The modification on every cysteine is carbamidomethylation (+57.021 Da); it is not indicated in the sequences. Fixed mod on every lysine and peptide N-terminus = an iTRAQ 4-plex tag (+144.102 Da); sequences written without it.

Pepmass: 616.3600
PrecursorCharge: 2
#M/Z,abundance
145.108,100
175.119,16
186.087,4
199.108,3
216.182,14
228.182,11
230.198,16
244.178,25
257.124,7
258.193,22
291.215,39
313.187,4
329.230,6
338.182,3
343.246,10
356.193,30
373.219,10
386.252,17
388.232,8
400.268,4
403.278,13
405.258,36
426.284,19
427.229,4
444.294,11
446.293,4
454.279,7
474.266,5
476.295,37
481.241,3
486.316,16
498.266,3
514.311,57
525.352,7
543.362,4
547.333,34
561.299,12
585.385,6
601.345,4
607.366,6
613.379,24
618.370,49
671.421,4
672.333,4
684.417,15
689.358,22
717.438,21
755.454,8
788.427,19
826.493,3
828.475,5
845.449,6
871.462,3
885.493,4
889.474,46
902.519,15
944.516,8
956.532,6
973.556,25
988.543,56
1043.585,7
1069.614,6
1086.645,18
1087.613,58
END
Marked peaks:
m/z 175.119: y1
m/z 373.219: y3
m/z 474.266: y4
m/z 561.299: y5
m/z 689.358: y6
m/z 788.427: y7
m/z 889.474: y8
m/z 988.543: y9
m/z 244.178: b1
m/z 343.246: b2
m/z 444.294: b3
m/z 543.362: b4
m/z 671.421: b5
m/z 356.193: y3-NH3
m/z 672.333: y6-NH3
m/z 871.462: y8-H2O
m/z 426.284: b3-H2O
m/z 525.352: b4-H2O
m/z 216.182: a1
m/z 145.108: whole tag
ID: VVTVQSTPTR - 99%
PTMs: only the fixed ones
Calculated monoisotopic mass: 1230.7054 Da
Error: +0.0 ppm
Explained intensity: 39%
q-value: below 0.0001
From protein: Cilia- and flagella-associated protein 69 (Cfap69, Q8BH53)
Location: 892-901
Species: Mus musculus
Precursor neutral mass: 1230.705 Da
Residues whose order the peaks leave open: P8-T9

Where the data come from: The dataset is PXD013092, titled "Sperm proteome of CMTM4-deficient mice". The sample material stems from Mus musculus. The sample: material: sperm; itraq mix: Cmtm4 knockout and wild type. Proteolytic enzyme: trypsin. Instrument | Q Exactive.